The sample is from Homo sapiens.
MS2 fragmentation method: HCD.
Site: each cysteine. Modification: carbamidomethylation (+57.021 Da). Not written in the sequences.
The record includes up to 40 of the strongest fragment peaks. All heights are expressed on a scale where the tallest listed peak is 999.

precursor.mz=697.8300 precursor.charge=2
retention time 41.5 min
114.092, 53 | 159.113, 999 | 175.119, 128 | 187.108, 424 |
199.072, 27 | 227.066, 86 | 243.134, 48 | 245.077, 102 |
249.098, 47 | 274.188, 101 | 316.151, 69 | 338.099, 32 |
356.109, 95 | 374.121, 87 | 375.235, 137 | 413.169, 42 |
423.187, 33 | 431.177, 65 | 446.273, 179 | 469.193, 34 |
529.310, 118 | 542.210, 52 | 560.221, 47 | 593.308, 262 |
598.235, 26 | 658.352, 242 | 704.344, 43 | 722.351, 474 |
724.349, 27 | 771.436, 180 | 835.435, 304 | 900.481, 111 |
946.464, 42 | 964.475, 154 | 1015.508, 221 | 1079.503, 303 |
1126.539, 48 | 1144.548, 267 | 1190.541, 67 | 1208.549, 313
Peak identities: 175.119 -> y(1), 274.188 -> y(2), 375.235 -> y(3), 446.273 -> y(4), 593.308 -> y(5), 722.351 -> y(6), 835.435 -> y(7), 964.475 -> y(8), 1079.503 -> y(9), 1208.549 -> y(10), 187.108 -> b(2), 316.151 -> b(3), 431.177 -> b(4), 560.221 -> b(5), 529.310 -> y(5)-CH4SO, 658.352 -> y(6)-CH4SO, 704.344 -> y(6)-H2O, 771.436 -> y(7)-CH4SO, 900.481 -> y(8)-CH4SO, 946.464 -> y(8)-H2O, 1015.508 -> y(9)-CH4SO, 1144.548 -> y(10)-CH4SO, 1190.541 -> y(10)-H2O, 413.169 -> b(4)-H2O, 542.210 -> b(5)-H2O, 159.113 -> a(2), 227.066 -> internal ED-H2O, 243.134 -> internal EL, 245.077 -> internal ED, 356.109 -> internal EDE-H2O, 374.121 -> internal EDE
Call: SVEDELEM[+15.9949]ATVR, 99%
Chemical formula: C56H95N15O24S | Error: +4.3 ppm | Bonds covered: 10 of 11 | Source protein: Kv channel-interacting protein 4 (KCNIP4, Q6PIL6) | Stretches of unproven order: S1-V2